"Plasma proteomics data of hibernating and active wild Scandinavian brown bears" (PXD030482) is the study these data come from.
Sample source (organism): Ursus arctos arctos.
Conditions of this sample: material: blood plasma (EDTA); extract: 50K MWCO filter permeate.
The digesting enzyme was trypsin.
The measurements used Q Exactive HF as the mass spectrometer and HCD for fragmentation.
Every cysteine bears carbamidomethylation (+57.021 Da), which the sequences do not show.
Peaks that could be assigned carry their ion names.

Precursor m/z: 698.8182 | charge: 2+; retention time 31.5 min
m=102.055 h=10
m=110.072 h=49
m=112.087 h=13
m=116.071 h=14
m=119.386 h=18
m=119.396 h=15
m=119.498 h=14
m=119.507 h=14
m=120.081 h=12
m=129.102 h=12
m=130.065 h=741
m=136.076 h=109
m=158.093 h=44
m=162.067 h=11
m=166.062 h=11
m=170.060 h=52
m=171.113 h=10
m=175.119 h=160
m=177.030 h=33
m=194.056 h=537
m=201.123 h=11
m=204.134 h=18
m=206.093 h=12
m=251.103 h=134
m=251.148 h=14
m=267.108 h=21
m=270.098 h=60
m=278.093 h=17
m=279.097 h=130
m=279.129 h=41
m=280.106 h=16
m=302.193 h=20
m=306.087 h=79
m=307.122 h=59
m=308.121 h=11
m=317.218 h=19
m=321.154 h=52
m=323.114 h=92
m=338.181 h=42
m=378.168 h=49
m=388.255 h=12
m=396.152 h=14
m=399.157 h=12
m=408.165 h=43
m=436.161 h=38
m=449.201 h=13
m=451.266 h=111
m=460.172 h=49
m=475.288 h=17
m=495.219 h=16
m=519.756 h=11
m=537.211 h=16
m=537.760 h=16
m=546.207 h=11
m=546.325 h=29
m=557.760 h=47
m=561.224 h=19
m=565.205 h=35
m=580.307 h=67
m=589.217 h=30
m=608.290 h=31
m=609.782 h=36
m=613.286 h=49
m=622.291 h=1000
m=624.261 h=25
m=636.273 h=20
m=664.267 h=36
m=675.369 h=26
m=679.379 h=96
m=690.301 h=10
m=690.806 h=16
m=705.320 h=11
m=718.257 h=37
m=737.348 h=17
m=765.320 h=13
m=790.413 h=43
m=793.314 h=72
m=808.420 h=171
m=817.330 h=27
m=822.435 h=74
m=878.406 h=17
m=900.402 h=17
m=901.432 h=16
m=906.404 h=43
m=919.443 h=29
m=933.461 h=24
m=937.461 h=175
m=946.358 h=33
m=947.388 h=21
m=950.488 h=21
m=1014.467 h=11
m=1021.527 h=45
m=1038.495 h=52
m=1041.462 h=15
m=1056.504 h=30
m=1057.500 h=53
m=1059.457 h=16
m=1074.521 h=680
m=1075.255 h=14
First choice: no peptide assigned